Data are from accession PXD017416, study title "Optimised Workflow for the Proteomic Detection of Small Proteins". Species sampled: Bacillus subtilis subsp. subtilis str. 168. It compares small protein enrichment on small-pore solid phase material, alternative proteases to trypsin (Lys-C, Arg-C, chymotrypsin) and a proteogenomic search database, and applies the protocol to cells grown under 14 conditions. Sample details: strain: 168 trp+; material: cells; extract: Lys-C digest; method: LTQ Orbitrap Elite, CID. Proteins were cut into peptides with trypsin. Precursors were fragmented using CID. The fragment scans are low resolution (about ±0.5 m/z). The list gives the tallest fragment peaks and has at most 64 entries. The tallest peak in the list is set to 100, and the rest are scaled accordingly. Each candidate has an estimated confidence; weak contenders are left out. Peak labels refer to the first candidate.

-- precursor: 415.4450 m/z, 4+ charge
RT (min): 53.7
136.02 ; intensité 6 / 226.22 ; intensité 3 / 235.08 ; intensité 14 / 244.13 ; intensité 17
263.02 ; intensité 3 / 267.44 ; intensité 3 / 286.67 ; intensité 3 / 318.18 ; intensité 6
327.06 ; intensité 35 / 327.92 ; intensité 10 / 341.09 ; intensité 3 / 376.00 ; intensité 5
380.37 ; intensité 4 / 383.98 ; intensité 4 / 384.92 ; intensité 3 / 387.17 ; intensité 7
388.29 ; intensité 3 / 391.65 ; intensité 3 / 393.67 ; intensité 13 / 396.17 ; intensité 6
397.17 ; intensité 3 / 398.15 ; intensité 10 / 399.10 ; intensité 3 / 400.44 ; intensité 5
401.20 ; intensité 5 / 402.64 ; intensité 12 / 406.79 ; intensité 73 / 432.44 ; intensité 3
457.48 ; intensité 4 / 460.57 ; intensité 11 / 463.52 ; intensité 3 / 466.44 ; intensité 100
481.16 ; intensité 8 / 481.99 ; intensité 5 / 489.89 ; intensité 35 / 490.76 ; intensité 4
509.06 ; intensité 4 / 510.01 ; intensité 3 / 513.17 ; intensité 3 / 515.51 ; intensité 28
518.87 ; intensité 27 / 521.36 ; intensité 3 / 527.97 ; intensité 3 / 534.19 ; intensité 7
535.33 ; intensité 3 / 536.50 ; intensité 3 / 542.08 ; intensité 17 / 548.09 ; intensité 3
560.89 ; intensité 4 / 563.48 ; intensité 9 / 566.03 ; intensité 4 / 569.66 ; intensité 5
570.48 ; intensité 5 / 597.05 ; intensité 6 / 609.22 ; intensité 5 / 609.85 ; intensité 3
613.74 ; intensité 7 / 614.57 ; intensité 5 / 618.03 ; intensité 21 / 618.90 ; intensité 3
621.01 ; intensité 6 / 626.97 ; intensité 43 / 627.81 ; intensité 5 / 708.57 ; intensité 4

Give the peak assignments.
136.02 (immonium Y), 235.08 (a2), 244.13 (y2), 263.02 (b2), 327.06 (y8+++), 466.44 (y11+++), 481.16 (y8-NH3++ or y8-H2O++), 489.89 (y8++), 515.51 (y12+++), 521.36 (y4), 534.19 (b4), 535.33 (b4 isotope), 563.48 (y9++), 618.03 (b10-H2O++), 626.97 (b10++)

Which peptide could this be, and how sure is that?
DFRDFDRGENYPK 0.99

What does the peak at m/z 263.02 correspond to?
m/z 263.02 is assigned as b2, that is, the first 2 residues (DF), charge 1+.

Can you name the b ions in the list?
b2, b4 and b10.

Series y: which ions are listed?
y2, y4, y8, y9, y11 and y12.

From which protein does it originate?
2,3-bisphosphoglycerate-independent phosphoglycerate mutase (gpmI, P39773), residues 276 to 288.